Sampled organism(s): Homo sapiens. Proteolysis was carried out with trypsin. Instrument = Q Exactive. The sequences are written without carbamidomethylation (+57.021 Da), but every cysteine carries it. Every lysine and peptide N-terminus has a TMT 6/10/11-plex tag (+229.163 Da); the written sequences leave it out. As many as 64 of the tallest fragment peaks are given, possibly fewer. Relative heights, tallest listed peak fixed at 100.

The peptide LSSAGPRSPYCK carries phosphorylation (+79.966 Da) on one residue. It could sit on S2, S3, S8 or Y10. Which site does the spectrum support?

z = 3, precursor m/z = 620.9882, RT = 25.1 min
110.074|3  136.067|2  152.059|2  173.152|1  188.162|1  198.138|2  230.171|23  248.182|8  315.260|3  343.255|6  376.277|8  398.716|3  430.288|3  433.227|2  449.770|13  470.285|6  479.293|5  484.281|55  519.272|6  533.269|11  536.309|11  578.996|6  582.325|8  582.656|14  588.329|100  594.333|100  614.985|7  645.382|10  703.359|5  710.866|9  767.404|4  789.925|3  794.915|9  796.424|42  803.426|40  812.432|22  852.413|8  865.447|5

What is seen for y_4++ at 398.716, b_8++ at 533.269 and y_4+ at 796.424 fits S8 and does not fit Y10. The ion evidence from b_7++ at 449.770 and b_5+ at 645.382 matches a modified S8 and not a modification on S3. The modification must be on S8, not on S2, to fit b_2+ at 430.288, b_7++ at 449.770 and b_5+ at 645.382. The modification is on S8: LSSAGPRS(ph)PYCK.

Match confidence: very high
Ions assigned: 230.171 is cleaved tag | 315.260 is a_1+ | 343.255 is b_1+ | 376.277 is y_1+ | 398.716 is y_4++ | 430.288 is b_2+ | 433.227 is y_5-H3PO4++ | 449.770 is b_7++ | 484.281 is b_8-H3PO4++ | 533.269 is b_8++ | 536.309 is y_2+ | 588.329 is prec-H3PO4+++ | 614.985 is prec-H2O+++ | 645.382 is b_5+ | 710.866 is y_11-H3PO4++ | 796.424 is y_4+ | 865.447 is y_5-H3PO4+